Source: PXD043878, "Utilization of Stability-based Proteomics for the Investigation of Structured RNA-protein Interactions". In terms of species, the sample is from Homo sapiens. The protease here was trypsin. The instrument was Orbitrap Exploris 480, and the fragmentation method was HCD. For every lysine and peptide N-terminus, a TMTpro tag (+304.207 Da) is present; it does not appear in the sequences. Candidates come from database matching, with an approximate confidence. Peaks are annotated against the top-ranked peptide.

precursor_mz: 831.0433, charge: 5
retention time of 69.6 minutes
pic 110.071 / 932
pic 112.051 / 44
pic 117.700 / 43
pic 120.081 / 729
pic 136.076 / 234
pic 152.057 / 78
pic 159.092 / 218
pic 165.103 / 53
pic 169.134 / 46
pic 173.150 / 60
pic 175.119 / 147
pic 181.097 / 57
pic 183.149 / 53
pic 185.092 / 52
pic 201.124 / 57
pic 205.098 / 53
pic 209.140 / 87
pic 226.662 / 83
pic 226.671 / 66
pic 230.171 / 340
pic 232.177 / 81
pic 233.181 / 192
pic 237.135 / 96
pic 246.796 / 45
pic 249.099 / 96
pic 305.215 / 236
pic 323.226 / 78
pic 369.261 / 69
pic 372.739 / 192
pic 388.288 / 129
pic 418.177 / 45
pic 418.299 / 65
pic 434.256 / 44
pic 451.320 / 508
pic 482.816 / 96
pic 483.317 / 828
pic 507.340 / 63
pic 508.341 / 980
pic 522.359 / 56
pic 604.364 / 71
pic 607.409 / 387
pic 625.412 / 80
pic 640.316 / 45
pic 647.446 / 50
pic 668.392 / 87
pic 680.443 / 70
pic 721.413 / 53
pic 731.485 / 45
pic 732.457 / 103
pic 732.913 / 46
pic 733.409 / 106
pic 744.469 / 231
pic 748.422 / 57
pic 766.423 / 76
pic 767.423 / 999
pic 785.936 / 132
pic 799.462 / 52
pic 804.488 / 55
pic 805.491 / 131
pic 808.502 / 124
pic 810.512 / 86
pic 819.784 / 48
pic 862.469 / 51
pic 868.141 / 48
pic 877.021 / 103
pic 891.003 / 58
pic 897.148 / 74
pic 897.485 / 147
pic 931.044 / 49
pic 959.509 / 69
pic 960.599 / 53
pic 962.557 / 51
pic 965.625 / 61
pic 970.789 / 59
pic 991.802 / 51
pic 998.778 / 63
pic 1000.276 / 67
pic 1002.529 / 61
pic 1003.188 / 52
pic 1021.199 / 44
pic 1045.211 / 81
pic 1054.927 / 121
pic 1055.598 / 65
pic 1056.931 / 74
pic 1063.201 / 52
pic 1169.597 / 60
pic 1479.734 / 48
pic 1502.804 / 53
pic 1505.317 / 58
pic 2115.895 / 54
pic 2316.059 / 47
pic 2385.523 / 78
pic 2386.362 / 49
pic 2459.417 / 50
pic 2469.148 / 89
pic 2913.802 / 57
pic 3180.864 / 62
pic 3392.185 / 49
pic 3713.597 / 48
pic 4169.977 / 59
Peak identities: 110.071 is immonium H; 120.081 is immonium F; 136.076 is immonium Y; 159.092 is immonium W; 209.140 is int(HV-CO); 237.135 is int(HV); 305.215 is cleaved tag; 369.261 is b1^2; 372.739 is y4^2; 451.320 is y1; 483.317 is b3^2; 508.341 is y2; 607.409 is y3; 668.392 is b7^2; 732.913 is b8^2; 744.469 is y4; 868.141 is b17^3; 897.148 is b18^3; 897.485 is b18^3+i; 965.625 is b3; 1021.199 is b21^3
Peptide: KLDPGSEETQTLVREYFSWEGAFQHVGK
Certainty: 0.90
Elemental formula: C170[13C]21H291N41[15N]6O55
Precursor mass error: -3.5 ppm
Bonds covered: 11 of 27
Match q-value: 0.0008
From protein: Elongation factor 1-gamma (EEF1G, P26641)